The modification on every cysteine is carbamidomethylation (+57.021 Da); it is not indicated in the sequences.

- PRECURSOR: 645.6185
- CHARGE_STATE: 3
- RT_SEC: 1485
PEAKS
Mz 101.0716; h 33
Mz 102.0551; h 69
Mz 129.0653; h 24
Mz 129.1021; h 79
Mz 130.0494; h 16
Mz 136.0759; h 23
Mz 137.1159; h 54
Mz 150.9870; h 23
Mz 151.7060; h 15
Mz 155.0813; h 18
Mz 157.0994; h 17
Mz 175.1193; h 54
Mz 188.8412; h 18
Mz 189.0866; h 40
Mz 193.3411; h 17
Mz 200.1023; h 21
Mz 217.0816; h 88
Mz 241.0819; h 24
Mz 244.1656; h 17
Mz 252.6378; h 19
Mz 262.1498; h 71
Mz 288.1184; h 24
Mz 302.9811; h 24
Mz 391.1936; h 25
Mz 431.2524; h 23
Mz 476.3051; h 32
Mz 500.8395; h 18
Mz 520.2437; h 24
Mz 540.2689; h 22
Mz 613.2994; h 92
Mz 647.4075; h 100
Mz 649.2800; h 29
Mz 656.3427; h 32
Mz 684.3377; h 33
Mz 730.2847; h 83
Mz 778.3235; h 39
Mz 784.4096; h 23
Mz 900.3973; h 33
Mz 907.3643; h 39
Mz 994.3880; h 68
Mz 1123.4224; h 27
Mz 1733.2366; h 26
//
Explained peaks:
y1 +R 175.1193
y2 +S 262.1498
y3 +E 391.1936
y4 +E 520.2437
y5 +E 649.2800
y6 +E 778.3235
y7 +E 907.3643
y8 +S 994.3880
y9 +E 1123.4224
b5 613.2994
b6 +A 684.3377
a1 102.0551
a6 656.3427
imm(Q) 101.0716
Proposed peptides:
- ERQAQAQESEEEEESR | 99%
Mods: none; Precursor mass error: +4.5 ppm; Explained intensity: 41%; Bonds covered: 11 of 15; Protein match: DnaJ homolog subfamily C member 17 (DNAJC17, Q9NVM6); Species: Homo sapiens; Observed mass: 1933.834 Da; Order not fixed by the main ion series: E1-Q5

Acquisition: The sample is from Homo sapiens. Digestion of the proteins employed trypsin. Acquired with HCD fragmentation.